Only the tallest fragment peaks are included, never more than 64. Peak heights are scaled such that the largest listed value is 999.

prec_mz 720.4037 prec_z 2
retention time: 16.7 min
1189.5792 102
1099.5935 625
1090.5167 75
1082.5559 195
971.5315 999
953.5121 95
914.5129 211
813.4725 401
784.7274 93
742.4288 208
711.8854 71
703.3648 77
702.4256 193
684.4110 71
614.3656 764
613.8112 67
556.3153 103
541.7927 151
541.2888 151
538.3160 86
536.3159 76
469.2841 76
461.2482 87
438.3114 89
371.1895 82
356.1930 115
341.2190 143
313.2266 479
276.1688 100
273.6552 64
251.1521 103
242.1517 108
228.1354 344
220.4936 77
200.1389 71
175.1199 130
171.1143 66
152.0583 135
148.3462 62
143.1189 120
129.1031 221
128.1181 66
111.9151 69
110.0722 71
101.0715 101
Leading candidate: LGGIQGTAQPQITR
Certainty: 99%
Chemical formula: C61H106N20O20 | Monoisotopic mass: 1438.7892 Da | Bonds covered: 10 of 13 | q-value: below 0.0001 | Species: Acididesulfobacillus acetoxydans | Neutral mass: 1438.793 Da | Residues whose order the peaks leave open: L1-G2, P10-I12
Fragment matches:
  971.53 y9
  614.37 y5
  1099.59 y10
  313.23 a4
  813.47 y7
  228.14 b3
  914.51 y8
  742.43 y6
  1082.56 y10-NH3
  541.79 y10-NH3 2+
  541.29 y10-H2O 2+
  341.22 b4
  175.12 y1
  143.12 a2
  356.19 internal GGIQ
  242.15 internal IQ
  101.07 Imm-Q
  276.17 y2
  953.51 y9-H2O
  469.28 b5
  711.89 p-NH3 2+
  200.14 a3
  171.11 b2

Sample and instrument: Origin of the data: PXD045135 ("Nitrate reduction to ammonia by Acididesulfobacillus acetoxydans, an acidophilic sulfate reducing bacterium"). The analysed material came from Acididesulfobacillus acetoxydans. Sample details: strain: DSM 29876; material: cells; medium: anoxic basal medium with glycerol and yeast extract; time: mid-exponential phase; treatment: nitrate as electron acceptor (20 mM nitrate). Enzymatic digestion was performed using trypsin. Instrument and fragmentation method: Orbitrap Exploris 480, HCD.